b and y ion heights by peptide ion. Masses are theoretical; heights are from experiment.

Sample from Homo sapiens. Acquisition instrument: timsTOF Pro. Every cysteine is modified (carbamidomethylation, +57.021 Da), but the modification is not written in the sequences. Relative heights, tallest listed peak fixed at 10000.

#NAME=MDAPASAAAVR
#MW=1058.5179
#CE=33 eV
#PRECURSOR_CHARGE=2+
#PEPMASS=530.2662
Peak m/z | int | assignment
247.075 | 8213 | b2
416.262 | 4414 | y4
487.299 | 4133 | y5
574.331 | 4692 | y6
645.368 | 6982 | y7
742.421 | 10000 | y8
813.458 | 2905 | y9
928.485 | 4692 | y10

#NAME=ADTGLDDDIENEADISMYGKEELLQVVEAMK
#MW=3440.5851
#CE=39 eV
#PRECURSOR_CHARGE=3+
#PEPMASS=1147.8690
Peak m/z | int | assignment
458.225 | 6514 | b5
478.233 | 3945 | y4
803.305 | 826 | b8
916.389 | 5869 | b9
927.971 | 10000 | y16^2+
1077.545 | 6147 | y19^2+
1142.066 | 7891 | y20^2+
1206.505 | 7798 | b22^2+
1263.609 | 5596 | y22^2+
1492.691 | 6514 | y26^2+

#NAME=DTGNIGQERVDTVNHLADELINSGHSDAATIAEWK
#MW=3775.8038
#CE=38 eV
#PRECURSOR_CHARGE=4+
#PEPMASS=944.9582
Peak m/z | int | assignment
217.082 | 4084 | b2
333.192 | 7583 | y2
462.235 | 9917 | y3
643.802 | 7002 | b12^2+
693.336 | 9419 | b13^2+
818.441 | 7002 | y7
875.429 | 8999 | b16^2+
968.461 | 1917 | b18^2+
978.969 | 7915 | y18^2+
1032.983 | 9082 | b19^2+
1071.029 | 5000 | y20^2+
1091.537 | 4250 | y10
1139.559 | 10000 | y21^2+
1385.666 | 4333 | b13

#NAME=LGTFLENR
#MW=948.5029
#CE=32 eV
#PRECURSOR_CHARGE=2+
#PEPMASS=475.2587
Peak m/z | int | assignment
531.289 | 6899 | y4
532.313 | 4883 | b5
678.357 | 8525 | y5
779.405 | 5273 | y6
836.426 | 10000 | y7

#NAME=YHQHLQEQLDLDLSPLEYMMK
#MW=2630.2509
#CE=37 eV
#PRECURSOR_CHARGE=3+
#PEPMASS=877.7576
Peak m/z | int | assignment
404.198 | 5352 | b6^2+
409.194 | 2573 | y3
456.222 | 3362 | y7^2+
532.749 | 4524 | b8^2+
566.247 | 2324 | b4
572.257 | 5811 | y4
589.291 | 10000 | b9^2+
646.805 | 4565 | b10^2+
679.331 | 2490 | b5
703.347 | 4814 | b11^2+
760.860 | 2034 | b12^2+
807.390 | 2781 | b6
814.384 | 955 | y6
817.402 | 3237 | b13^2+
848.420 | 1536 | y14^2+
860.918 | 5020 | b14^2+
911.437 | 6724 | y7
936.432 | 3071 | b7
998.469 | 2573 | y8
1064.491 | 1826 | b8
1111.553 | 4524 | y9
1112.039 | 3279 | b18^2+
1177.560 | 1743 | b19^2+
1177.575 | 2075 | b9
1226.580 | 3735 | y10
1339.664 | 1494 | y11

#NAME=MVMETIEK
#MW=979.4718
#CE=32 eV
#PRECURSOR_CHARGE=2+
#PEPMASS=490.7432
Peak m/z | int | assignment
231.116 | 10000 | b2
389.239 | 6982 | y3
490.287 | 3965 | y4
619.330 | 6895 | y5
750.370 | 9395 | y6
849.439 | 5171 | y7